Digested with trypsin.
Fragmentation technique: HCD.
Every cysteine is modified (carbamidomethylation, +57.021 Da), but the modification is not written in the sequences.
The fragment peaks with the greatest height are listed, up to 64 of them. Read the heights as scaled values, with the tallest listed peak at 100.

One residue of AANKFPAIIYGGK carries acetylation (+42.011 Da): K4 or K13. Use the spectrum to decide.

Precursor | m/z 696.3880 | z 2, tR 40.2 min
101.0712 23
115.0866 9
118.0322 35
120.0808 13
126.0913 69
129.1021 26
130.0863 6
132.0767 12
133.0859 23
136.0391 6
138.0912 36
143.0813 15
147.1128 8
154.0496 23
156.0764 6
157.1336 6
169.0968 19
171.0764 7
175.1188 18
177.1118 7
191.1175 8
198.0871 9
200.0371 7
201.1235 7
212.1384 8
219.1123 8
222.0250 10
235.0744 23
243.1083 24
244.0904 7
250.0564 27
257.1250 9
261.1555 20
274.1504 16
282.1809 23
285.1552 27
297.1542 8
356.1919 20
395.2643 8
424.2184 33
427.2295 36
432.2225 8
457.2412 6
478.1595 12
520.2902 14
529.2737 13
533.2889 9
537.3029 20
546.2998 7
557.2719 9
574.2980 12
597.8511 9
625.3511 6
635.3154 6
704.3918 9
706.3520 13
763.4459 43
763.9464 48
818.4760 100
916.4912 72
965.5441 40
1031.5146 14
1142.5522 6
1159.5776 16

The site of modification is K4; the peptide is AANK(ac)FPAIIYGGK. Compatible with b4 at 427.2295, y8 at 818.4760 and y9 at 965.5441: K4. Not compatible: K13.

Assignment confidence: 90%
Peak labels:
a2 115.0866
immonium F 120.0808
immonium K(ac)-NH3 126.0913
y1-H2O 129.1021
y1-NH3 130.0863
b2 143.0813
y1 147.1128
b3 257.1250
y3 261.1555
int PAI 282.1809
int ANK(ac) 356.1919
int PAII 395.2643
y4 424.2184
b4 427.2295
int NK(ac)F 432.2225
int NK(ac)FP 529.2737
y5 537.3029
a5 546.2998
b5-NH3 557.2719
b5 574.2980
y11(2+) 625.3511
y7-NH3 704.3918
y8 818.4760
y9 965.5441